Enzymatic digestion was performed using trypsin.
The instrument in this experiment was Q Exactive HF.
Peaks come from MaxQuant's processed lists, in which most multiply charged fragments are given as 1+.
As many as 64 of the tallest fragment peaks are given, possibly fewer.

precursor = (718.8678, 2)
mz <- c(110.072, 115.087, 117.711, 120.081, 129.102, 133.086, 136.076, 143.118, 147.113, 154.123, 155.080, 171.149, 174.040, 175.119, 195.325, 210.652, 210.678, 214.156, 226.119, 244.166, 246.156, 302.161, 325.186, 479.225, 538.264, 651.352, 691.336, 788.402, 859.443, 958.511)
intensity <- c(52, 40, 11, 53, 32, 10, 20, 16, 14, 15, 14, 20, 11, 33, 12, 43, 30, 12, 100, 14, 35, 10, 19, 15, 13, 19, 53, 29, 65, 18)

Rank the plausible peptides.
[Gln->pyro-Glu]-QAAPQVAHLYEAR (confidence 98%)

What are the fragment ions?
226.119	a3
859.443	y7
110.072	immonium H
246.156	y2
175.119	y1
788.402	y6
136.076	immonium Y
325.186	int PQV
651.352	y5
958.511	y8
479.225	b5
155.080	a2
538.264	y4